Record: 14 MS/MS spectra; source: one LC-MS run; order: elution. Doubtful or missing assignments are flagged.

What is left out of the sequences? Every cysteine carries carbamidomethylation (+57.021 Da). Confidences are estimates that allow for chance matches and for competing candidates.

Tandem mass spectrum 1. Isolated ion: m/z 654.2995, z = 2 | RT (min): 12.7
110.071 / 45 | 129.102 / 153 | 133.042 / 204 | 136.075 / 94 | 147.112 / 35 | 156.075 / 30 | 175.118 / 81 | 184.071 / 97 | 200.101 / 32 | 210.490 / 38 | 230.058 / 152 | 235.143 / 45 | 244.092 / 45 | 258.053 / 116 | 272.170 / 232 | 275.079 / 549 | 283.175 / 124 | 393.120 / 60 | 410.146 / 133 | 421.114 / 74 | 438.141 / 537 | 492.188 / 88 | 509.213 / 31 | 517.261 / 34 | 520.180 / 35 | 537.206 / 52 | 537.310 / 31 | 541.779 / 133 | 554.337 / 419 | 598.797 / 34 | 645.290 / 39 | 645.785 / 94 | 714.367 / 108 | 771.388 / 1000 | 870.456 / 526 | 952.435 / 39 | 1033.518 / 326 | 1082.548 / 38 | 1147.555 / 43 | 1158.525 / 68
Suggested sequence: no reliable match

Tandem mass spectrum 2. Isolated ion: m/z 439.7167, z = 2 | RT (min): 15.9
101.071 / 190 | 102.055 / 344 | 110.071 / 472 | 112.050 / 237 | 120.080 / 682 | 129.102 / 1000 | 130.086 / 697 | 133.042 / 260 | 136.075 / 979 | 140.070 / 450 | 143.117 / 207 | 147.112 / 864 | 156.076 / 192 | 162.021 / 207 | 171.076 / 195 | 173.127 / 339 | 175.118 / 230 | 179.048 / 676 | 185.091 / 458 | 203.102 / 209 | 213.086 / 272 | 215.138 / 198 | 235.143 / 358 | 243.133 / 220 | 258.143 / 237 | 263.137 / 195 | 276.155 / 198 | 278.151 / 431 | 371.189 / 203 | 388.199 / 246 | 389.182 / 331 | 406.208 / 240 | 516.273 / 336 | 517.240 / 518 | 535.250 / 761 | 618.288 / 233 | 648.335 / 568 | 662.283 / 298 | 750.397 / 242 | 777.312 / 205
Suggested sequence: ETLEQMK, 95%
Mods: none; Molecular formula: C36H63N9O14S; Backbone bonds with an ion: 5 of 6; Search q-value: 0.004
Annotated peaks:
y1-H2O: 129.102
y1: 147.112
y4: 535.250
y1-NH3: 130.086
y5: 648.335
y4-H2O: 517.240
y2: 278.151
a1: 102.055
y3-NH3: 389.182
b2-H2O: 213.086
y3-H2O: 388.199
y3: 406.208
a2: 203.102
LEQ internal: 371.189
Imm-Q: 101.071

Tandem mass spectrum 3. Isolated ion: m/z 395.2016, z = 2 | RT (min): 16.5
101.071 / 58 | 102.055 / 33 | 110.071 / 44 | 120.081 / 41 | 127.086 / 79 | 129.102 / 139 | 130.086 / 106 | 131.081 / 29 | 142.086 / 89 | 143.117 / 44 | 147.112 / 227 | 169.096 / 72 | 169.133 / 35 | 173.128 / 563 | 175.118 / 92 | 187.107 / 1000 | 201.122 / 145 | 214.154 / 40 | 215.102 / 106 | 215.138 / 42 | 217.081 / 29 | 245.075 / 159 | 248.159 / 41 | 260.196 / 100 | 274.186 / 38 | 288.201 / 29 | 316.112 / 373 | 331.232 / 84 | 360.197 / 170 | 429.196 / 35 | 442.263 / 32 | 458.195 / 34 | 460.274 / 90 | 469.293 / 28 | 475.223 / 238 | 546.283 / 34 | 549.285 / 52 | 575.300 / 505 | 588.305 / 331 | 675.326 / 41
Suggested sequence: DVDEAIK, 90%
Mods: none; Molecular formula: C33H56N8O14; Backbone bonds with an ion: 5 of 6; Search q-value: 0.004
Annotated peaks:
a2: 187.107
y5: 575.300
DEA internal: 316.112
y1: 147.112
DE internal: 245.075
y1-H2O: 129.102
b2: 215.102
y1-NH3: 130.086
y2: 260.196
y4: 460.274
y3: 331.232
DEAI internal: 429.196
Imm-E: 102.055
y4-H2O: 442.263
DE-CO internal: 217.081

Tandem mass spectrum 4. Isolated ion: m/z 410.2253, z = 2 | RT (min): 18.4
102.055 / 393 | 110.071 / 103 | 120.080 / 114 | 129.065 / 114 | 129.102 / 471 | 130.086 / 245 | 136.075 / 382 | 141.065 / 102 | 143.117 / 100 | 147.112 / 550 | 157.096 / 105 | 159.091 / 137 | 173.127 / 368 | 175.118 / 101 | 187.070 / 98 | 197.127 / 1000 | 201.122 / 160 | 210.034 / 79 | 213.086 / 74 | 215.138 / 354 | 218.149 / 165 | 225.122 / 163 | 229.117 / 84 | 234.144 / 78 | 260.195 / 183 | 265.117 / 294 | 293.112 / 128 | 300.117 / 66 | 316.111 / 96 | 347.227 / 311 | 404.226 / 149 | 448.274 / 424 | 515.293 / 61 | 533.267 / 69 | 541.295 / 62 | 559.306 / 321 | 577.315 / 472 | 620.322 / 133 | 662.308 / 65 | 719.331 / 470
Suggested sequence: ELETSLK, 95%
Mods: none; Molecular formula: C35H62N8O14; Backbone bonds with an ion: 5 of 6; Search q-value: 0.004
Annotated peaks:
y1: 147.112
y5: 577.315
y1-H2O: 129.102
y4: 448.274
a1: 102.055
a2: 215.138
y5-H2O: 559.306
y3: 347.227
y1-NH3: 130.086
y2: 260.195
b2-H2O: 225.122

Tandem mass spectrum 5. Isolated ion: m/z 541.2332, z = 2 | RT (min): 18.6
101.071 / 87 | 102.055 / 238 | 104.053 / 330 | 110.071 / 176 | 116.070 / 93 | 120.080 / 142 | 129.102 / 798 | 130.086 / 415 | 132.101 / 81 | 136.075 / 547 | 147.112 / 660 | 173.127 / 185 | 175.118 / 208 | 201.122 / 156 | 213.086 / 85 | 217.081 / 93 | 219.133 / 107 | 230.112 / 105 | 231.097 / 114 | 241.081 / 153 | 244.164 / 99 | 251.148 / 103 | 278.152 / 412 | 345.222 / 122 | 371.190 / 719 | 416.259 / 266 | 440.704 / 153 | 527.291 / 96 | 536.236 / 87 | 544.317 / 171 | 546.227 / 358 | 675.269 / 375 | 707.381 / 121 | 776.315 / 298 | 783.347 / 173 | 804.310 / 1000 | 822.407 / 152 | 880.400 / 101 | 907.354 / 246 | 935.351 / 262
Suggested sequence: (pyro)-QRYDEEMK, 75%
Annotated peaks:
b6: 804.310
y1-H2O: 129.102
y1: 147.112
Imm-Y: 136.075
y1-NH3: 130.086
y2: 278.152
b5: 675.269
b4: 546.227
Imm-M: 104.053
a6: 776.315
b7: 935.351
a7: 907.354
Imm-E: 102.055
y4: 536.236
Imm-Q: 101.071

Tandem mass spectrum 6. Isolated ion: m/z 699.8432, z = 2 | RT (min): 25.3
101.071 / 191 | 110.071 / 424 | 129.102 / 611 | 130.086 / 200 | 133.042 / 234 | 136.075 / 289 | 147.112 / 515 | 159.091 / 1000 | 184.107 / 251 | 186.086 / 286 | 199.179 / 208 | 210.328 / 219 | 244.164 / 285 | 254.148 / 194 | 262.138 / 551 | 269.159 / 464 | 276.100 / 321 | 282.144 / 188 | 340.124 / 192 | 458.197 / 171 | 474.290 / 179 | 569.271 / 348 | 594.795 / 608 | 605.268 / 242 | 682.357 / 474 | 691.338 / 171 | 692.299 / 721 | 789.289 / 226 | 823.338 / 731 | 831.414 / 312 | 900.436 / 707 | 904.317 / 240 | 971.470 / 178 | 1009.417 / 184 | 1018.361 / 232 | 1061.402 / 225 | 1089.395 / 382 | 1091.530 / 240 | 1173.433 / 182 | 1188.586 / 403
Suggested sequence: QGIEAPEGQNDLK, 75%
Annotated peaks:
y8: 900.436
y1-H2O: 129.102
y1: 147.112
b2: 186.086
y1-NH3: 130.086
a1: 101.071
b3-NH3: 282.144
y9: 971.470
p-NH3++: 691.338

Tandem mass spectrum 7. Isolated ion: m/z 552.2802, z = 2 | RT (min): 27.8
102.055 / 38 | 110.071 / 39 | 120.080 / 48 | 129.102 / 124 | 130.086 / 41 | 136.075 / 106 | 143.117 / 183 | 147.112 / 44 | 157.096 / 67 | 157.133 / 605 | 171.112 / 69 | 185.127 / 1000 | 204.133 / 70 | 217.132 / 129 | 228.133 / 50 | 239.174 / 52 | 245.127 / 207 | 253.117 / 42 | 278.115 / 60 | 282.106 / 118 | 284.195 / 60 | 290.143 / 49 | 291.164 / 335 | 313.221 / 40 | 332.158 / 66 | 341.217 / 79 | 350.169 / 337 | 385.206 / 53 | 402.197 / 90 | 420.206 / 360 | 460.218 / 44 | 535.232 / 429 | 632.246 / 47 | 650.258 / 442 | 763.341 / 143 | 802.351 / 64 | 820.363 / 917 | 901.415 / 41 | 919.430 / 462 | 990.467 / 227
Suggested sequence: none found

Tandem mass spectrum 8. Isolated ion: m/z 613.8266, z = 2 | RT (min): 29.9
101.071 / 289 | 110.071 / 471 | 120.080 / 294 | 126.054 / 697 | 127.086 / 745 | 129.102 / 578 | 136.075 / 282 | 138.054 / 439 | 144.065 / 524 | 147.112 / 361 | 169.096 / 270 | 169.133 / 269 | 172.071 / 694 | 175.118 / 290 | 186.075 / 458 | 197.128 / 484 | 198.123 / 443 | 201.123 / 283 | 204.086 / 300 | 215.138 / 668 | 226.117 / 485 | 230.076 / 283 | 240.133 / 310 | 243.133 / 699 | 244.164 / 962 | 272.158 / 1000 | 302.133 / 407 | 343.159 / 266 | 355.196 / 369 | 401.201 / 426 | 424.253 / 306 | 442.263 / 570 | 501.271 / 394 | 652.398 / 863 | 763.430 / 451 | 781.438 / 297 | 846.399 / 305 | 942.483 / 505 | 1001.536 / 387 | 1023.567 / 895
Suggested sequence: GNIDDLQVQPK, 55%
Annotated peaks:
y2: 244.164
b2: 172.071
y1-H2O: 129.102
y8: 942.483
y3-NH3: 355.196
y1: 147.112
Imm-Q: 101.071

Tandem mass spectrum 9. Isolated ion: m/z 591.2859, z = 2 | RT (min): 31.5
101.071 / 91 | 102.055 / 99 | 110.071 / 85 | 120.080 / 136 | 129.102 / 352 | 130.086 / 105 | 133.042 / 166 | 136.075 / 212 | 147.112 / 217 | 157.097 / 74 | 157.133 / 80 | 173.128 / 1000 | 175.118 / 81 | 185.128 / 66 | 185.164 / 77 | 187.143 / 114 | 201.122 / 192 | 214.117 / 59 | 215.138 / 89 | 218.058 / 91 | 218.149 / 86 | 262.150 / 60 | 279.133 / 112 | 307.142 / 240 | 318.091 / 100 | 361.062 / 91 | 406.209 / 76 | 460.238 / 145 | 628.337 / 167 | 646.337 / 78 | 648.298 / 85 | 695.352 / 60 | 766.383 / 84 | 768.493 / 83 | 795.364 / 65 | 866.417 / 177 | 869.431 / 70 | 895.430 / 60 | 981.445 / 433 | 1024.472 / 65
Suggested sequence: SIDGYEEQLK, 85%
Mods: none; Molecular formula: C51H80N12O20; Backbone bonds with an ion: 4 of 9; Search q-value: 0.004
Annotated peaks:
a2: 173.128
y8: 981.445
y1-H2O: 129.102
y1: 147.112
Imm-Y: 136.075
b2: 201.122
y7: 866.417
y1-NH3: 130.086
Imm-E: 102.055
Imm-Q: 101.071
y5: 646.337

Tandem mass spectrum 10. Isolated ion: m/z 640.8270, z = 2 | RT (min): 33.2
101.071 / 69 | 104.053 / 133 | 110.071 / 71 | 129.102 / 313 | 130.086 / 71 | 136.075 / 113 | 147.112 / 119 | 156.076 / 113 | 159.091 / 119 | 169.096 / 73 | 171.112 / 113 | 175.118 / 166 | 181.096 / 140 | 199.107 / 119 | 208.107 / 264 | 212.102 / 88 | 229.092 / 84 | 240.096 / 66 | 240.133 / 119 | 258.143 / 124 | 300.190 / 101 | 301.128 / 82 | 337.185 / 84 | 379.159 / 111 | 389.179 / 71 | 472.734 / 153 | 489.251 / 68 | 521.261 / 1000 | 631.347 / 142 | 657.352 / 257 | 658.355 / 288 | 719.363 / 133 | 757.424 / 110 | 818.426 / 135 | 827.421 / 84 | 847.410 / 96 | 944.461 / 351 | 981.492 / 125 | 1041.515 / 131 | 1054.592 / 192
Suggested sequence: (pyro)-QKPPSDEDLLR, 55%
Annotated peaks:
y9++: 521.261
y8: 944.461
y1: 175.118
y8++: 472.734
y9: 1041.515
b2: 240.133
y7: 847.410
b3: 337.185
Imm-Q: 101.071

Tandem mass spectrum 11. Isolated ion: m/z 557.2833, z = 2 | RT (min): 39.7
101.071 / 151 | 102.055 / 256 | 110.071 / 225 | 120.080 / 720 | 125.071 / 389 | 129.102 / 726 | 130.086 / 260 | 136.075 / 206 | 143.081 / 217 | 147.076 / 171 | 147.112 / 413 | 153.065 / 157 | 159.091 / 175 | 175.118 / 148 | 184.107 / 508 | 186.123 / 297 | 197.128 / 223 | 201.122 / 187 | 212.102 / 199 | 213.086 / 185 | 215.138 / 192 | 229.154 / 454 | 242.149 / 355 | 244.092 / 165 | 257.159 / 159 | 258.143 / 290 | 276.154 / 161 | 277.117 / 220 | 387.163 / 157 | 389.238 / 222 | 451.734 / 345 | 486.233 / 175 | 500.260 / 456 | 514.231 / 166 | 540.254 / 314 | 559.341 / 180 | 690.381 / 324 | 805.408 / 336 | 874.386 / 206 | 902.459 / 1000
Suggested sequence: not identified

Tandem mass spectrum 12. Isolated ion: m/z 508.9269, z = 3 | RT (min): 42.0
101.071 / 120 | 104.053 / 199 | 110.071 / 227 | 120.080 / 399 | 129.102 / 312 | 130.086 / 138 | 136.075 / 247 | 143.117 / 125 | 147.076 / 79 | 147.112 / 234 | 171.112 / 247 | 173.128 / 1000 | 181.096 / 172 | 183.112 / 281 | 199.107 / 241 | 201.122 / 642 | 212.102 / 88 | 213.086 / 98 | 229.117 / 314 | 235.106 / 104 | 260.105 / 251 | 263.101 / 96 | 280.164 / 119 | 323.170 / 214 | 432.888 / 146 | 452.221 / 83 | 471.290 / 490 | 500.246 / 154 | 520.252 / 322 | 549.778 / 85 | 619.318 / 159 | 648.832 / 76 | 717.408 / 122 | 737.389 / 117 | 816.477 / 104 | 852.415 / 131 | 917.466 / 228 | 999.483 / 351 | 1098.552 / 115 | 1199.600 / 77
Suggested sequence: not identified

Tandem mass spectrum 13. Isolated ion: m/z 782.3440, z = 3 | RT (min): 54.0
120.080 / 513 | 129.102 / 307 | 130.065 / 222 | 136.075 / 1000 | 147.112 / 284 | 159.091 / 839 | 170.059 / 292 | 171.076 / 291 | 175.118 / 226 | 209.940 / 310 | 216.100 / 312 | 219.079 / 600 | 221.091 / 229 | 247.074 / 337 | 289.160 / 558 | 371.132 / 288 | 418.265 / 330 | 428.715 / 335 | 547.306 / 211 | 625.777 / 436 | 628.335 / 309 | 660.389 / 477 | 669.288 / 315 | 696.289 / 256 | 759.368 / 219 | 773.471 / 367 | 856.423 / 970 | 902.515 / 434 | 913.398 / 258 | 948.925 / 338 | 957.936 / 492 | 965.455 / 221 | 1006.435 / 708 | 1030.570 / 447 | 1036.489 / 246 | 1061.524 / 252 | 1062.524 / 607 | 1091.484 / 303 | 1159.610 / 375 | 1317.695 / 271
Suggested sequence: WEDPSGEHEEIAGVLEDSSMK, 90%
Mods: none; Molecular formula: C99H149N25O39S; Backbone bonds with an ion: 5 of 20; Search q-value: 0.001
Annotated peaks:
Imm-W: 159.091
y19-H2O++: 1006.435
y18++: 957.936
y18-H2O++: 948.925
y1-H2O: 129.102
y1: 147.112
y6: 696.289
y10: 1036.489
y9: 965.455

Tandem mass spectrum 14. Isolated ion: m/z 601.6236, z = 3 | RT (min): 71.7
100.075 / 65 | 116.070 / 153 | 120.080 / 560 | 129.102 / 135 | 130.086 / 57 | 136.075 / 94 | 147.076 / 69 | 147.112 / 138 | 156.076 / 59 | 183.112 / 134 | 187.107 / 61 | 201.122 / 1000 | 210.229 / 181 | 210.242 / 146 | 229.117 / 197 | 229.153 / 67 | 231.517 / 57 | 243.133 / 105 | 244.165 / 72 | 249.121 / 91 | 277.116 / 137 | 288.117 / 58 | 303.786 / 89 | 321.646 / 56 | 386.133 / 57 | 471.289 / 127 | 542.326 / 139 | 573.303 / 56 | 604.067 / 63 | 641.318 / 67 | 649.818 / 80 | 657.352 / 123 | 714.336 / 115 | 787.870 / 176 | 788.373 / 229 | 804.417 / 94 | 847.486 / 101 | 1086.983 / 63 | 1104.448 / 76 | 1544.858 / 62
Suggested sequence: no peptide assigned

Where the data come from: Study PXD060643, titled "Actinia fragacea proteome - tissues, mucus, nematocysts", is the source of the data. Organism(s): Actinia fragacea. Sample conditions: extract: SDT buffer protein extract, trypsin digest. The digesting enzyme was trypsin. Recorded with HCD fragmentation (instrument: Q Exactive HF).